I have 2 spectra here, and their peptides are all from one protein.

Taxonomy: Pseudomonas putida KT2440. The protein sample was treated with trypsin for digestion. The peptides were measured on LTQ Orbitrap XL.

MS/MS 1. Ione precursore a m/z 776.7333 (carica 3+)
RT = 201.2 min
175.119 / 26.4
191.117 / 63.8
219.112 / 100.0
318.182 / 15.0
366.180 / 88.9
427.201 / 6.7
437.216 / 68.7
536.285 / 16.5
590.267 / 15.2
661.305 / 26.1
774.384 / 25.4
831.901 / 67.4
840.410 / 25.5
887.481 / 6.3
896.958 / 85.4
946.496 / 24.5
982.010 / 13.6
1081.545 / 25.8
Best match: AFFAVIQGLNADGHLLAYHDR (high)
Peak identities: 175.12 y1; 427.20 y3; 590.27 y4; 661.31 y5; 774.38 y6; 887.48 y7; 1081.55 y9; 840.41 y15(2+); 896.96 y16(2+); 946.50 y17(2+); 982.01 y18(2+); 219.11 b2; 366.18 b3; 437.22 b4; 536.29 b5; 831.90 y15-17(2+); 191.12 a2; 318.18 int. FAV

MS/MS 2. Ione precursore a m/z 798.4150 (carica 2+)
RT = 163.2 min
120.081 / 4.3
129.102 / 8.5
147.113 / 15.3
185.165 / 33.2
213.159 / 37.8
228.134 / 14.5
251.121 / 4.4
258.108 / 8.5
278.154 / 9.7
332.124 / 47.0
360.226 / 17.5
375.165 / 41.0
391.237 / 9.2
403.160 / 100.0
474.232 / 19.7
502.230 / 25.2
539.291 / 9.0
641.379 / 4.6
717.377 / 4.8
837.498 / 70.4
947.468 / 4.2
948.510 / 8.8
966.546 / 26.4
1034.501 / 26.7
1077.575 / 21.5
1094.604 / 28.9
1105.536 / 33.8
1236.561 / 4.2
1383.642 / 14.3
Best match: [-17.0265]-QYGAVQEPVHILMK (high)
Peak identities: 147.11 y1; 278.15 y2; 391.24 y3; 641.38 y5; 837.50 y7; 966.55 y8; 1094.60 y9; 332.12 b3; 403.16 b4; 502.23 b5; 129.10 y1-18; 1077.58 y9-17; 539.29 y9-17(2+); 375.17 a4; 474.23 a5; 228.13 int. VQ; 258.11 int. QE

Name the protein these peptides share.
Phosphoribosylformylglycinamidine synthase (purL, Q88P16).

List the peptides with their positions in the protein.
QYGAVQEPVHILMK (277-290), AFFAVIQGLNADGHLLAYHDR (865-885).

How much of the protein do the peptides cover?
3% coverage, from 35 of 1299 residues.